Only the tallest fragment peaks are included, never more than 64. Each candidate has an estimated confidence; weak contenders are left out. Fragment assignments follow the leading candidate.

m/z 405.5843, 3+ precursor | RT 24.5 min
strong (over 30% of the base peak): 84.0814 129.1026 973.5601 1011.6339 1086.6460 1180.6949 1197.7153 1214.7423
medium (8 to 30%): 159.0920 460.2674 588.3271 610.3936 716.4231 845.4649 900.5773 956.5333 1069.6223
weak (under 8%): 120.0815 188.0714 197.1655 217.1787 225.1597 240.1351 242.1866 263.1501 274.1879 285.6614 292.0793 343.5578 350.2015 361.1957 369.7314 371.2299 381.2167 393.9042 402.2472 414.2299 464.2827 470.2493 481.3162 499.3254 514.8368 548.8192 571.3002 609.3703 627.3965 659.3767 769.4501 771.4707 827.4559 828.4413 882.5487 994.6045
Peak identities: immonium K-NH3 = 84.0814, immonium W = 159.0920, b2-NH3 = 225.1597, b2 = 242.1866, y5-NH3++ = 350.2015, y2 = 361.1957, b6-NH3++ = 369.7314, LKE internal = 371.2299, y6-H2O++ = 414.2299, y3 = 460.2674, b4-H2O = 481.3162, b4 = 499.3254, y4-NH3 = 571.3002, y4 = 588.3271, b5-NH3 = 610.3936, y5 = 716.4231, y6-H2O = 827.4559, y6-NH3 = 828.4413, y6 = 845.4649, y7-NH3 = 956.5333, y7 = 973.5601, y8-NH3 = 1069.6223, y8 = 1086.6460, p = 1214.7423
Top hit: KLKEKQVRW (99%)
Modifications: none
Formula: C56H95N17O13
Bond coverage: 7 of 8
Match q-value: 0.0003
From protein: Ventricular zone-expressed PH domain-containing protein homolog 1 (VEPH1, Q14D04)
Residues: 722-730
Species: Homo sapiens
Precursor neutral mass: 1213.731 Da
Order taken from the database: R8-W9

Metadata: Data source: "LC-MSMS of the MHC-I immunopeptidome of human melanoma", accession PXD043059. The sample derives from Homo sapiens. Conditions of this sample: extract: MHC class I immunoprecipitated peptides. The spectra come from peptides that were not subjected to protease digestion. The peptides were measured on orbitrap.